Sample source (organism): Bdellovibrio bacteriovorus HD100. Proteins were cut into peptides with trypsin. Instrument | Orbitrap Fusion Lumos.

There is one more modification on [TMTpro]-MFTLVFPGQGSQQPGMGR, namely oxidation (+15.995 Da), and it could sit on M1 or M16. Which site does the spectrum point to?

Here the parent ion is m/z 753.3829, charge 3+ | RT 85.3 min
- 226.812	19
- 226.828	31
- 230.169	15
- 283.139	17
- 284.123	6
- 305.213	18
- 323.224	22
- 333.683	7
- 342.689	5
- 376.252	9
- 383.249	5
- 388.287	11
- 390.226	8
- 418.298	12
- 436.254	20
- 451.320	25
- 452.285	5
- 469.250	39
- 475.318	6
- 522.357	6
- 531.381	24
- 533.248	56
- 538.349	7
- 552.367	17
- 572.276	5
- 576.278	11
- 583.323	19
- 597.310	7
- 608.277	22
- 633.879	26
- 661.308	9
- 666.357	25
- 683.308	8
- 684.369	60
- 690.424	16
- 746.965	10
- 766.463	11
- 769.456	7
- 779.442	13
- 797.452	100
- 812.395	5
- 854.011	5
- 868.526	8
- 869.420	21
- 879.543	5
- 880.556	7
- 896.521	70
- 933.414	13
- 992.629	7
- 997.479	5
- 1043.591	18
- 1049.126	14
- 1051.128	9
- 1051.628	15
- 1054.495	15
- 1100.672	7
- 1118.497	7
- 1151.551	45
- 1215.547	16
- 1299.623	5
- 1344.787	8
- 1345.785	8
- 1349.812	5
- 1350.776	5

Putting the modification on M16 matches b3 at 684.369, b4 at 797.452 and b5 at 896.521; putting it on M1 does not. The peptide is [TMTpro]-MFTLVFPGQGSQQPGM[Oxidation]GR; the site is M16.

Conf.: near certain
Peak identities:
283.139 → internal PGQ
305.213 → whole tag
436.254 → b1
469.250 → y5-CH4SO
533.248 → y5
576.278 → y12-CH4SO(2+)
583.323 → b2
597.310 → y6-CH4SO
608.277 → y12(2+)
661.308 → y6
666.357 → b3-H2O
684.369 → b3
769.456 → a4
779.442 → b4-H2O
797.452 → b4
812.395 → y8-CH4SO
868.526 → a5
869.420 → y9-CH4SO
896.521 → b5
933.414 → y9
997.479 → y10-CH4SO
1043.591 → b6
1054.495 → y11-CH4SO
1118.497 → y11
1151.551 → y12-CH4SO
1215.547 → y12